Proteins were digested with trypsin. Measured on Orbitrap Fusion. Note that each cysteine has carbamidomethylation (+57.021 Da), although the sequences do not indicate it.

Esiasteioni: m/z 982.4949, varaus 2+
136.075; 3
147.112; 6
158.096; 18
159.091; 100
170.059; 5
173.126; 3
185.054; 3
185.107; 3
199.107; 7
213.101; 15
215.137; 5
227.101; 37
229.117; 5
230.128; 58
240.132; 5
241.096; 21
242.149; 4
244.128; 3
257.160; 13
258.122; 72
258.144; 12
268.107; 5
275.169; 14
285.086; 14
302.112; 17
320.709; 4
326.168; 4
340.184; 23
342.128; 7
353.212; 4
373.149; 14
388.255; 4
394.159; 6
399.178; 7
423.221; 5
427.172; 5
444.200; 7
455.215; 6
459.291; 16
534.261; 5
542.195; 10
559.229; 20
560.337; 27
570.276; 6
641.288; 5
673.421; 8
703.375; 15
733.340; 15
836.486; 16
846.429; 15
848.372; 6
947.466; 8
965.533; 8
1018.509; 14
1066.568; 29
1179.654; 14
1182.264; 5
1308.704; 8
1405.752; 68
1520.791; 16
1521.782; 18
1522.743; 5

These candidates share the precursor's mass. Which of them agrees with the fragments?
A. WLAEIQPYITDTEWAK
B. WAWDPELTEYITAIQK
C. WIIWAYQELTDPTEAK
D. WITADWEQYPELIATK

Answer: B
Matched b and y ions stand at 1 for A, 17 for B, 1 for C and 1 for D.

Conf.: confident
Labelled peaks:
136.075 Imm-Y
147.112 y1
159.091 Imm-W
199.107 int(PE-CO)
215.137 int(LT)
227.101 int(PE)
230.128 a2
242.149 int(IQ)
257.160 y2-H2O
258.122 b2
258.144 y2-NH3
275.169 y2
302.112 int(WD)
340.184 int(PEL)
342.128 int(DPE)
373.149 int(AWD)
388.255 y3
394.159 int(TEY)
444.200 b3
459.291 y4
559.229 b4
560.337 y5
570.276 int(PELTE)
673.421 y6
703.375 y12++
733.340 int(PELTEY)
836.486 y7
965.533 y8
1066.568 y9
1179.654 y10
1308.704 y11
1405.752 y12
1520.791 y13
1521.782 y13 isotope